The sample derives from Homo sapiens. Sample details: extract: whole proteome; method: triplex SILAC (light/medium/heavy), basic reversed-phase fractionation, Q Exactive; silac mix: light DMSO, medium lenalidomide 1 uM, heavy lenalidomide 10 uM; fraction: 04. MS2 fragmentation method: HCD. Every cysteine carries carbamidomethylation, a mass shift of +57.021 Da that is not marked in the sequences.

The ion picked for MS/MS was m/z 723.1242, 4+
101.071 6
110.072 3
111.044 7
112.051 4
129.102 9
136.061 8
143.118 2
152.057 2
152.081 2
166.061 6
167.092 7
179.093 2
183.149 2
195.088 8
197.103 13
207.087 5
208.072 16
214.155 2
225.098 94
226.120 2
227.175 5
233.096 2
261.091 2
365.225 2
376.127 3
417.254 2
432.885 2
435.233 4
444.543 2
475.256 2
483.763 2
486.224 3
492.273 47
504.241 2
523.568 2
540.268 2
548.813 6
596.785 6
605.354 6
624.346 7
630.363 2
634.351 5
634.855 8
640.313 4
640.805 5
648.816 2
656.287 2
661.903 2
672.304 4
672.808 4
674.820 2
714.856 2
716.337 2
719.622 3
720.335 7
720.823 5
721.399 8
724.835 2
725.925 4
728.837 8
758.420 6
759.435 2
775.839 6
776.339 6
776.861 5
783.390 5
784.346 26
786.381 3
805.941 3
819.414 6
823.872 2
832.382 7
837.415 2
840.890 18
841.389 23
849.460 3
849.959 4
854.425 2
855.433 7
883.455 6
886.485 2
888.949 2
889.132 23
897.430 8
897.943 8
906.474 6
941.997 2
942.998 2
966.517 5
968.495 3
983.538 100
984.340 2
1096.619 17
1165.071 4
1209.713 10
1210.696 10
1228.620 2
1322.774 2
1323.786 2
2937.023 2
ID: SHPIKNTNDANSCQIIIPQNQVNRK
Reliability: 99%
Could also be: -
PTMs: only the fixed ones | Molecular formula: C120H201N41O40S | Theoretical neutral mass: 2888.4675 Da | Precursor mass error: +0.1 ppm | Precursor neutral mass: 2888.468 Da | Order not shown by the fragments: S1-H2, P3-I4, K5-D9, N20-V22, N23-K25
Explained peaks: y3 = 417.254, y6 = 758.420, y7 = 886.485, y8 = 983.538, y8^2 = 492.273, y9 = 1096.619, y9^2 = 548.813, y10 = 1209.713, y10^2 = 605.354, y11 = 1322.774, y11^2 = 661.903, y12^2 = 725.925, y13^2 = 805.941, y14^2 = 849.460, y15^2 = 906.474, y16^2 = 941.997, y23^3 = 889.132, b2 = 225.098, b4 = 435.233, b9^2 = 504.241, b11^2 = 596.785, b12^2 = 640.313, b14^2 = 784.346, b15^2 = 840.890, b16^2 = 897.430, y1-H2O = 129.102, y8-NH3 = 966.517, y8-NH3^2 = 483.763, b2-H2O = 207.087, b14-NH3^2 = 775.839, b15-NH3^2 = 832.382, b22-NH3^2 = 1228.620, a2 = 197.103, internal-PQ = 226.120, internal-II = 227.175, internal-SCQ = 376.127, immonium Q = 101.071, immonium H = 110.072, b14-NH3^2 iso1 = 776.339, b15^2 iso1 = 841.389, y14^2 iso1 = 849.959, y11 iso1 = 1323.786